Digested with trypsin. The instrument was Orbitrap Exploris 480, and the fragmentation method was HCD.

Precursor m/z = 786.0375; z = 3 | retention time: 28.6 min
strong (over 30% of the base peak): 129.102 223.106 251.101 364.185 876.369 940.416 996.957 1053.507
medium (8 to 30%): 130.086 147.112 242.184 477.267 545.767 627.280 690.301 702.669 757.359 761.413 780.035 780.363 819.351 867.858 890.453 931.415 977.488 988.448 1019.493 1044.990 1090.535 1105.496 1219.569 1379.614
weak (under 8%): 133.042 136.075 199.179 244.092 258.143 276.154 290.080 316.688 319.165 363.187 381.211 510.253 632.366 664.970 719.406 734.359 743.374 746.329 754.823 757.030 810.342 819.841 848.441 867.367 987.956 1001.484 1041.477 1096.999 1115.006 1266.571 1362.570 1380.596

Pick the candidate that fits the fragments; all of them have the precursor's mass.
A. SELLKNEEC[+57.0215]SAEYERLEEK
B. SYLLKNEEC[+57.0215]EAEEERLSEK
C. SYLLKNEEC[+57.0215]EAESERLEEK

B
b and y ions matched in the spectrum: 3 for A, 29 for B and 24 for C.

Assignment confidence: 0.99
Fragment annotation: 147.11 y1 | 276.15 y2 | 363.19 y3 | 632.37 y5 | 316.69 y5^2 | 761.41 y6 | 381.21 y6^2 | 890.45 y7 | 1019.49 y8 | 510.25 y8^2 | 1090.54 y9 | 545.77 y9^2 | 1219.57 y10 | 1379.61 y11 | 690.30 y11^2 | 754.82 y12^2 | 819.35 y13^2 | 876.37 y14^2 | 940.42 y15^2 | 996.96 y16^2 | 664.97 y16^3 | 1053.51 y17^2 | 702.67 y17^3 | 251.10 b2 | 364.19 b3 | 477.27 b4 | 719.41 b6 | 848.44 b7 | 977.49 b8 | 1266.57 b10 | 1105.50 b18^2 | 129.10 y1-H2O | 130.09 y1-NH3 | 258.14 y2-H2O | 1001.48 y8-H2O | 1362.57 y11-NH3 | 810.34 y13-H2O^2 | 867.37 y14-H2O^2 | 867.86 y14-NH3^2 | 931.42 y15-H2O^2 | 987.96 y16-H2O^2 | 1044.99 y17-NH3^2 | 988.45 b16-H2O^2 | 1097.00 b18-NH3^2 | 223.11 a2 | 780.04 parent-H2O^3 | 780.36 parent-NH3^3 | 242.18 internal LK | 244.09 internal NE | 290.08 internal EC[+57.0215] | 133.04 Imm-C(cam) | 136.08 Imm-Y